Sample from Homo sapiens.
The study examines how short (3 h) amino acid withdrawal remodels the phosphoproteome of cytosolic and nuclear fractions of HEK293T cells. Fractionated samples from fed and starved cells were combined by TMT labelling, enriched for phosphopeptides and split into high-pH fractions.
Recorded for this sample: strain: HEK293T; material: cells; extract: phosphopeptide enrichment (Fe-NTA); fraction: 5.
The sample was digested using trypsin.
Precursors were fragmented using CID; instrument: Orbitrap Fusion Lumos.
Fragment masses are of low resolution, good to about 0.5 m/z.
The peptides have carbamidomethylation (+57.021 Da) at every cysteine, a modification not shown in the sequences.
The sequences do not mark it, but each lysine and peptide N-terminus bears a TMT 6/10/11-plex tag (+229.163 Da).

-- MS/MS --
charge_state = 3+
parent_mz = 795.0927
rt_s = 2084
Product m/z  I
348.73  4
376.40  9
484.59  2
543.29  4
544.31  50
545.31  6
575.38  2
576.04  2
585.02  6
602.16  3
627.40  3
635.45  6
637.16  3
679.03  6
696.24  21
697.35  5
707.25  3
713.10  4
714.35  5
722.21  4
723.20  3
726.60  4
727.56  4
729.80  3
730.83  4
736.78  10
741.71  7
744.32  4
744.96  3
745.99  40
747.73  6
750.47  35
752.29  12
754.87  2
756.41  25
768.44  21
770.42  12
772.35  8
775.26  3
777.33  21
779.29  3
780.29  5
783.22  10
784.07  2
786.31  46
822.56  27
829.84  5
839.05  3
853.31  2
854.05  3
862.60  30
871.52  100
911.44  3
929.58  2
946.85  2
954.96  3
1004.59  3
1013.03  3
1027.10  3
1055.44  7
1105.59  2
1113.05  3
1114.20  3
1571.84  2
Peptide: ESRPGLVTVTSSQST[Phospho]PAK (98%)
Share of listed intensity explained: 44%
Cleavages seen: 8 of 17
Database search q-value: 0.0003
Protein match: Denticleless protein homolog (DTL, Q9NZJ0)
Location: 415-432
Stretches of unproven order: S2-G5, L6-V9, S12-Q13, S14-T15, P16-A17
Ions assigned: 376.40: y_1+ | 544.31: y_3+ | 545.31: y_3+ isotope | 585.02: b_9++ | 627.40: y_4-H3PO4+ | 635.45: b_10++ | 679.03: b_11++ | 714.35: y_5-H3PO4+ | 756.41: b_5+ | 777.33: b_13-H2O++ | 786.31: b_13++ | 871.52: b_15-H3PO4++ | 929.58: y_7-H3PO4+ | 1013.03: y_17++ | 1571.84: b_13+